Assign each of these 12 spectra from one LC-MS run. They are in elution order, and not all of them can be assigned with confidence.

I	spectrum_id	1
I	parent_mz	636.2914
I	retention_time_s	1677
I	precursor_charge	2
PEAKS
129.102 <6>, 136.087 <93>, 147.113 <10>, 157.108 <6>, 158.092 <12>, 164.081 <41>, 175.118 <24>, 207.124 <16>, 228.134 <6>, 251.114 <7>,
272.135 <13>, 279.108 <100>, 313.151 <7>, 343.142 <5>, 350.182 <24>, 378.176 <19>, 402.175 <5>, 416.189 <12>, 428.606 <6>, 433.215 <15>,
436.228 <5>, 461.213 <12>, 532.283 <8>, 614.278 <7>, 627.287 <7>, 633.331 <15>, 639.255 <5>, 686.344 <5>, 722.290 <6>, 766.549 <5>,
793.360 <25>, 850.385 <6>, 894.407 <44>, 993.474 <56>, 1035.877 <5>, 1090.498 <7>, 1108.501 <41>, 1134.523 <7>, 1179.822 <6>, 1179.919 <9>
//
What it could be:
- (+26)-HDVTC(cam)TVSGGGR - fairly confident, 90%
Neutral mass: 1270.568 Da
Fragment annotation:
| m/z | ion |
|---|---|
| 279.108 | b2 |
| 136.087 | a1 |
| 993.474 | y10 |
| 894.407 | y9 |
| 164.081 | b1 |
| 1108.501 | y11 |
| 793.360 | y8 |
| 350.182 | a3 |
| 175.118 | y1 |
| 378.176 | b3 |
| 633.331 | y7 |
| 433.215 | y5 |
| 272.135 | y3-NH3 |
| 461.213 | b4-H2O |
| 416.189 | y5-NH3 |
| 158.092 | y1-NH3 |
| 532.283 | y6 |
| 251.114 | a2 |
| 627.287 | p-H2O 2+ |
| 1090.498 | y11-H2O |
| 722.290 | b6-H2O |
| 157.108 | y1-H2O |
| 639.255 | b5 |

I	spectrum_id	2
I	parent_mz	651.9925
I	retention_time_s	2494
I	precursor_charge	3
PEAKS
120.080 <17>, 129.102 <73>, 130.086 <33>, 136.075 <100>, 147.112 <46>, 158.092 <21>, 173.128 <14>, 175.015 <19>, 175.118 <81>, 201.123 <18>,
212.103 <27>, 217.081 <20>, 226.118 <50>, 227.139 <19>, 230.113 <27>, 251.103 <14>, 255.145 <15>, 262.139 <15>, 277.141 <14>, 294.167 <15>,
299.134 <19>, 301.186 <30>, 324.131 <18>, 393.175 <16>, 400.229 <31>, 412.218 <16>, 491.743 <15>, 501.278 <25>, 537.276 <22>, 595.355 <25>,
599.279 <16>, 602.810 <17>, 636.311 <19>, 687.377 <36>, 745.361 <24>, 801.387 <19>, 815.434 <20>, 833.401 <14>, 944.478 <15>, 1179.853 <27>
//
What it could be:
- (+26)-QGSITSPQANEQSVTPQR - fairly confident, 90%
Neutral mass: 1952.956 Da
Fragment annotation:
| m/z | ion |
|---|---|
| 175.118 | y1 |
| 687.377 | y6 |
| 400.229 | y3 |
| 212.103 | b2 |
| 501.278 | y4 |
| 158.092 | y1-NH3 |
| 815.434 | y7 |
| 299.134 | b3 |
| 412.218 | b4 |
| 944.478 | y8 |

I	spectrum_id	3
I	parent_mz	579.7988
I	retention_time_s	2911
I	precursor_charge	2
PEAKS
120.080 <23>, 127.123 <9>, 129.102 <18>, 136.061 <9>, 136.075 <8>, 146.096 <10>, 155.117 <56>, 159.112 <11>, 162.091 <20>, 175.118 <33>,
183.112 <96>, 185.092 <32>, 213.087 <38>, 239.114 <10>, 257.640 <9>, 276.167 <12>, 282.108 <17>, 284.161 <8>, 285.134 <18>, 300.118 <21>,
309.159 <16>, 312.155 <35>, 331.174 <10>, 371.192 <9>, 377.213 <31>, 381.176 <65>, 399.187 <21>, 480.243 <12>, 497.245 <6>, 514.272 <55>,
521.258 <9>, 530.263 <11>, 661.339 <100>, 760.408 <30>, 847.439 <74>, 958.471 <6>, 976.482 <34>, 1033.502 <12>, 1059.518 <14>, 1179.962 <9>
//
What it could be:
- (+26)-VGESVFHTTR - leaning, 80%
Neutral mass: 1157.583 Da
Fragment annotation:
| m/z | ion |
|---|---|
| 661.339 | y5 |
| 183.112 | b2 |
| 847.439 | y7 |
| 381.176 | b4-H2O |
| 155.117 | a2 |
| 514.272 | y4 |
| 312.155 | b3 |
| 976.482 | y8 |
| 175.118 | y1 |
| 377.213 | y3 |
| 760.408 | y6 |
| 120.080 | imm. F |
| 399.187 | b4 |
| 285.134 | internal-FH |
| 276.167 | y2 |
| 480.243 | b5-H2O |
| 1033.502 | y9 |
| 331.174 | y5 2+ |
| 239.114 | internal-HT |
| 371.192 | a4 |
| 284.161 | a3 |
| 958.471 | y8-H2O |
| 497.245 | y4-NH3 |

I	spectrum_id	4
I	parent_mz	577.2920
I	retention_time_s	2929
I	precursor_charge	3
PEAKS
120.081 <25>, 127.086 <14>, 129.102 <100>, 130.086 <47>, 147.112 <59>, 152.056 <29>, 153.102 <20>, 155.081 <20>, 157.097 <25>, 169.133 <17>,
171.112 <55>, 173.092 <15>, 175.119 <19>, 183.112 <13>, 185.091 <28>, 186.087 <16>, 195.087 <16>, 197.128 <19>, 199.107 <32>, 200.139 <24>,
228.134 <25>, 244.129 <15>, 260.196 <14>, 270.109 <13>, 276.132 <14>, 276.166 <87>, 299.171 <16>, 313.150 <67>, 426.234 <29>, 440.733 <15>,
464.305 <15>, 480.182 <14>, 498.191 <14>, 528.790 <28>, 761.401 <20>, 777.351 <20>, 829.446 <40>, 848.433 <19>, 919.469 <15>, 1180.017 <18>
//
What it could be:
- (+26)-TANLAEANASEEDKIK - fairly confident, 85%
Neutral mass: 1728.854 Da
Fragment annotation:
| m/z | ion |
|---|---|
| 129.102 | y1-H2O |
| 313.150 | b3 |
| 147.112 | y1 |
| 171.112 | a2 |
| 130.086 | y1-NH3 |
| 199.107 | b2 |
| 426.234 | b4 |
| 761.401 | y6 |
| 848.433 | y7 |
| 299.171 | internal-ANL |
| 919.469 | y8 |
| 260.196 | y2 |

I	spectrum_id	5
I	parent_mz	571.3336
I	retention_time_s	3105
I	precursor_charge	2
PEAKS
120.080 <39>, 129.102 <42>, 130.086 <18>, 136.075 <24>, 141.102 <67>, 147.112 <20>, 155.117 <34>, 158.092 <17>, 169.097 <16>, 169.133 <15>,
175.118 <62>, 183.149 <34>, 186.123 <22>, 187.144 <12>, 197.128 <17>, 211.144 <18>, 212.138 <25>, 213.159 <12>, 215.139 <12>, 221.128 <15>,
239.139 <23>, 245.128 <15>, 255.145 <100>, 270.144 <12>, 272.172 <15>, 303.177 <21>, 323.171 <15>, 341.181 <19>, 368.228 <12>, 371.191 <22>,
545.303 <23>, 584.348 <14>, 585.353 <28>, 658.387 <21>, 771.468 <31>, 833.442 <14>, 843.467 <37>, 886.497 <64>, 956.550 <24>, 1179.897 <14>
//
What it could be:
- (+26)-TKDLIIEQR - fairly confident, 85%
Neutral mass: 1140.653 Da
Fragment annotation:
| m/z | ion |
|---|---|
| 886.497 | y7 |
| 175.118 | y1 |
| 771.468 | y6 |
| 239.139 | b2-NH3 |
| 545.303 | y4 |
| 371.191 | b3 |
| 658.387 | y5 |
| 303.177 | y2 |
| 158.092 | y1-NH3 |

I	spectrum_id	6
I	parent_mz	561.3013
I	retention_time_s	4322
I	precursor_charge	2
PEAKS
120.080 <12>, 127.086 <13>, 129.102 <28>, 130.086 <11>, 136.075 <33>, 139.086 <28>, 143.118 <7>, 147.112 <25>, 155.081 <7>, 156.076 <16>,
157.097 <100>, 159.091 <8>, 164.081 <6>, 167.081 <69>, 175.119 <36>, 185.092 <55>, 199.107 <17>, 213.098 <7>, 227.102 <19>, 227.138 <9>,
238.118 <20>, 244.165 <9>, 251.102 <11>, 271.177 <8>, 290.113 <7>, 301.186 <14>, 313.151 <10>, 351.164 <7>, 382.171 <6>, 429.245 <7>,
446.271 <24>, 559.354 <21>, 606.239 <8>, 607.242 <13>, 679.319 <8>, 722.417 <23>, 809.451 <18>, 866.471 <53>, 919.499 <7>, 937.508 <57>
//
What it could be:
- (+26)-ASAGSYISALR - fairly confident, 85%
Neutral mass: 1120.588 Da
Fragment annotation:
| m/z | ion |
|---|---|
| 157.097 | a2 |
| 167.081 | b2-H2O |
| 937.508 | y9 |
| 185.092 | b2 |
| 866.471 | y8 |
| 175.119 | y1 |
| 136.075 | imm. Y |
| 446.271 | y4 |
| 722.417 | y6 |
| 559.354 | y5 |
| 238.118 | b3-H2O |
| 809.451 | y7 |
| 251.102 | internal-SY |
| 313.151 | b4 |
| 271.177 | y2-NH3 |
| 429.245 | y4-NH3 |
| 919.499 | y9-H2O |
| 382.171 | b5-H2O |

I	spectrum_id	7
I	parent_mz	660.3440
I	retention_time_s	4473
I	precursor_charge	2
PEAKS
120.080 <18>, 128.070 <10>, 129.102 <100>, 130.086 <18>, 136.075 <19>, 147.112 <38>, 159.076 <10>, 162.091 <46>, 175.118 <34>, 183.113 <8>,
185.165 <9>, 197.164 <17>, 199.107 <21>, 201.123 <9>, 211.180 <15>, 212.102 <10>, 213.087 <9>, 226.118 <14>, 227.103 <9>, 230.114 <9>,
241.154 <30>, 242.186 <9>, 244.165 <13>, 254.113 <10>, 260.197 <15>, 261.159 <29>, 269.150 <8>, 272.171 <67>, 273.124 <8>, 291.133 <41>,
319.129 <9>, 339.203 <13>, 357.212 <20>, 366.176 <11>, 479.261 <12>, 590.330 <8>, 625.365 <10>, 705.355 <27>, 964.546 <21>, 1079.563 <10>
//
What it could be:
- KAEGLDLASC(cam)VR isolated at M+1 - doubtful, 35%
Neutral mass: 1318.673 Da (M+1 peak)
Fragment annotation:
| m/z | ion |
|---|---|
| 175.118 | y1 |
| 183.113 | b2-NH3 |

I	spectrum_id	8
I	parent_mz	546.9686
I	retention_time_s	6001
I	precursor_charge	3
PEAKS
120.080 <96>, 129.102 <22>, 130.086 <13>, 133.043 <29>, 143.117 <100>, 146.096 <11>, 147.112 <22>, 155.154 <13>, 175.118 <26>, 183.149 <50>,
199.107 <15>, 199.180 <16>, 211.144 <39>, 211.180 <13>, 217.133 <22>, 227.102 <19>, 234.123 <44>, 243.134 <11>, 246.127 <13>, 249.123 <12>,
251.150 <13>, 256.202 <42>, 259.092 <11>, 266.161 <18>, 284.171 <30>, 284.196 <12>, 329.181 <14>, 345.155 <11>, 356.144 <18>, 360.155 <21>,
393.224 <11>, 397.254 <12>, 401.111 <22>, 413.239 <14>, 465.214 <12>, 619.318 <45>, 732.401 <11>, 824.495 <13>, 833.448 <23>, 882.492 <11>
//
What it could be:
- (cam)-LIEEC(cam)ISQIVLHK - leaning, 70%
Neutral mass: 1637.884 Da
Fragment annotation:
| m/z | ion |
|---|---|
| 143.117 | a1 |
| 256.202 | a2 |
| 284.171 | y2 |
| 133.043 | imm. C(cam) |
| 147.112 | y1 |
| 129.102 | y1-H2O |
| 266.161 | y2-H2O |
| 413.239 | b3 |
| 329.181 | internal-ISQ |
| 130.086 | y1-NH3 |
| 824.495 | y7 |
| 397.254 | y3 |
| 284.196 | b2 |

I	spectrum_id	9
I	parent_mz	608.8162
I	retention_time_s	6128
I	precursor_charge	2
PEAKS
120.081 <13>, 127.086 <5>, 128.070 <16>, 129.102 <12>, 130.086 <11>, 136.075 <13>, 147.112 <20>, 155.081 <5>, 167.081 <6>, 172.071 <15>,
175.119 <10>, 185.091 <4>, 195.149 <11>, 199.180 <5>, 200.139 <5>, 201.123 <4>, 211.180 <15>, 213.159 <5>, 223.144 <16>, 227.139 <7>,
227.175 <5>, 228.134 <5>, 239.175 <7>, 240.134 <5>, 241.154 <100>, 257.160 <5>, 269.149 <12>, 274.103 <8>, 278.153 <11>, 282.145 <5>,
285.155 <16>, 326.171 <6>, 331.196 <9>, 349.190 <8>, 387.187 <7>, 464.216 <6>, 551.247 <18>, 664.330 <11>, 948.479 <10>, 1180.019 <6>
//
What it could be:
- (+26)-EIGNIISDAMK - fairly confident, 90%
Neutral mass: 1215.618 Da
Fragment annotation:
| m/z | ion |
|---|---|
| 241.154 | a2 |
| 147.112 | y1 |
| 551.247 | y5 |
| 285.155 | internal-IGN |
| 128.070 | a1 |
| 172.071 | internal-GN |
| 269.149 | b2 |
| 129.102 | y1-H2O |
| 664.330 | y6 |
| 130.086 | y1-NH3 |
| 278.153 | y2 |
| 948.479 | y9 |
| 349.190 | y3 |
| 274.103 | internal-SDA |
| 387.187 | internal-ISDA |
| 326.171 | b3 |
| 464.216 | y4 |
| 228.134 | internal-NI |
| 200.139 | internal-NI-CO |
| 227.175 | internal-II |
| 199.180 | internal-II-CO |
| 201.123 | internal-IS |

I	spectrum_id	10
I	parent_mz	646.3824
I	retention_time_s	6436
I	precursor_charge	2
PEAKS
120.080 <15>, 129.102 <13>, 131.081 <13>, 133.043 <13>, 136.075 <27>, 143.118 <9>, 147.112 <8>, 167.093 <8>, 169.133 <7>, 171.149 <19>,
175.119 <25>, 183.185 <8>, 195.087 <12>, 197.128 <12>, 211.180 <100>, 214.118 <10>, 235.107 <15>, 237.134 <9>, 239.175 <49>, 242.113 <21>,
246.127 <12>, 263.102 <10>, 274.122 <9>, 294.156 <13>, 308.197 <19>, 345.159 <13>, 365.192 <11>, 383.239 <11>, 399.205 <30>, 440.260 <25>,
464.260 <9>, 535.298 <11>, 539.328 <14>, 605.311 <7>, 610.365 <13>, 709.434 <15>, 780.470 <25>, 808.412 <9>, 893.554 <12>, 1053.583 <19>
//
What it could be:
- (+26)-VLC(cam)LAVAVGHVK - fairly confident, 85%
Neutral mass: 1290.750 Da
Fragment annotation:
| m/z | ion |
|---|---|
| 211.180 | a2 |
| 239.175 | b2 |
| 399.205 | b3 |
| 440.260 | y4 |
| 780.470 | y8 |
| 1053.583 | y10 |
| 709.434 | y7 |
| 539.328 | y5 |
| 129.102 | y1-H2O |
| 345.159 | internal-C(cam)LA |
| 133.043 | imm. C(cam) |
| 294.156 | internal-VGH |
| 610.365 | y6 |
| 195.087 | internal-GH |
| 246.127 | internal-LC(cam)-CO |
| 893.554 | y9 |
| 383.239 | y3 |
| 365.192 | internal-AVGH |
| 274.122 | internal-LC(cam) |
| 237.134 | internal-HV |
| 147.112 | y1 |
| 167.093 | internal-GH-CO |

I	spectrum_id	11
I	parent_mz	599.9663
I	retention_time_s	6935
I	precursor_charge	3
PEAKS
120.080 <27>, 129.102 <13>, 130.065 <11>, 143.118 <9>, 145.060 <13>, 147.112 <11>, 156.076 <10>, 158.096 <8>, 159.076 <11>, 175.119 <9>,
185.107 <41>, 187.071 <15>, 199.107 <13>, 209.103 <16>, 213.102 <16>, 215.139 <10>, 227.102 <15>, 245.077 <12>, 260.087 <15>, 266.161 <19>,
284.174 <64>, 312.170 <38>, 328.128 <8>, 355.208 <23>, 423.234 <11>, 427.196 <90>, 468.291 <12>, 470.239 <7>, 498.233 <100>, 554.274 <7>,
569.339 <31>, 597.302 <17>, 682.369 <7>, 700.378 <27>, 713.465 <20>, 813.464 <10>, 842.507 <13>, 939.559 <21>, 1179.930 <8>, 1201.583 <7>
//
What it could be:
- (+26)-VWDAVSGDELMTLAHK - fairly confident, 90%
Neutral mass: 1796.877 Da
Fragment annotation:
| m/z | ion |
|---|---|
| 498.233 | b4 |
| 427.196 | b3 |
| 284.174 | y2 |
| 312.170 | b2 |
| 569.339 | y5 |
| 700.378 | y6 |
| 355.208 | y3 |
| 266.161 | y2-H2O |
| 597.302 | b5 |
| 209.103 | internal-AH |
| 187.071 | internal-DA |
| 260.087 | internal-SGD |
| 129.102 | y1-H2O |
| 145.060 | internal-SG |
| 245.077 | internal-DE |
| 468.291 | y4 |
| 159.076 | internal-DA-CO |
| 147.112 | y1 |
| 423.234 | internal-TLAH |
| 813.464 | y7 |
| 215.139 | internal-TL |
| 470.239 | a4 |
| 1201.583 | y11 |
| 682.369 | y6-H2O |

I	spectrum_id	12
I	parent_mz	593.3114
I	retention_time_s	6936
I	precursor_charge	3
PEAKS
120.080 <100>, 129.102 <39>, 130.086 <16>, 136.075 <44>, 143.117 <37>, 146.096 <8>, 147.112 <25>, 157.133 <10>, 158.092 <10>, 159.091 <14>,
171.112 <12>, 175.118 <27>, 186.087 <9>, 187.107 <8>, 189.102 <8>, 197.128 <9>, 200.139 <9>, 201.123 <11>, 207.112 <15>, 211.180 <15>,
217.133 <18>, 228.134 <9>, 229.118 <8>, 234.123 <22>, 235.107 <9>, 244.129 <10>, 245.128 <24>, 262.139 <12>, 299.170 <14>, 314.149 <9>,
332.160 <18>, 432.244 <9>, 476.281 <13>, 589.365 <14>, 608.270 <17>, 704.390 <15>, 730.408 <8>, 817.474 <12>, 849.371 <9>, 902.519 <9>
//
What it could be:
- (+26)-FASFEAQGALANIAVDK - tentative, 40%
Neutral mass: 1776.912 Da
Fragment annotation:
| m/z | ion |
|---|---|
| 120.080 | imm. F |
| 129.102 | y1-H2O |
| 147.112 | y1 |
| 245.128 | b2 |
| 217.133 | a2 |
| 332.160 | b3 |
| 608.270 | b5 |
| 130.086 | y1-NH3 |
| 299.170 | internal-LAN |
| 262.139 | y2 |
| 244.129 | y2-H2O |
| 432.244 | y4 |
| 314.149 | b3-H2O |
| 730.408 | y7 |
| 146.096 | a1 |

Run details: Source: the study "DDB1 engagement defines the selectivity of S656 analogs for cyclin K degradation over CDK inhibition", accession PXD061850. Sample from Homo sapiens. Recorded for this sample: strain: OCI-AML5; material: cells. The digesting enzyme was trypsin. Run on Q Exactive HF, fragmented with HCD.